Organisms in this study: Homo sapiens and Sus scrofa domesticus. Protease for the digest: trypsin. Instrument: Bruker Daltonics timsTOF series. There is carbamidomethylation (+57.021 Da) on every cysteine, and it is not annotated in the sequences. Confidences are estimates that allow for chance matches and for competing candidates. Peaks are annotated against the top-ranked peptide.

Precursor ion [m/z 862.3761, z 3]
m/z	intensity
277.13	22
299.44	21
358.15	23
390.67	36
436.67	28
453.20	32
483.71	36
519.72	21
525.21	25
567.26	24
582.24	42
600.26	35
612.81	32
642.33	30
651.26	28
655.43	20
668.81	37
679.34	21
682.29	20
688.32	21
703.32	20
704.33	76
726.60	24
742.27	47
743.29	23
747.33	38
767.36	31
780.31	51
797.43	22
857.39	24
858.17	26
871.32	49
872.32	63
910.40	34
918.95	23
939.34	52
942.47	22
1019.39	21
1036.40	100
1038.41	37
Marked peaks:
- y7, 939.34
- y8 +P, 1036.40
- b5, 600.26
- b6 +F, 747.33
- b7 +Y, 910.40
- int. PPEE, 453.20
- int. PPEEE, 582.24
Candidate peptides:
1. GVPWCFYPNTIDVPPEEECEF, probability 0.90
Modified residues: only the fixed ones | Molecular formula: C118H161N25O37S2 | Calculated mass: 2584.0927 Da | Mass error: +5.3 ppm | Bond coverage: 5 of 20 | Taxon: Homo sapiens | Precursor neutral mass: 2584.106 Da | Order taken from the database: G1-C5, P8-V13, P15-F21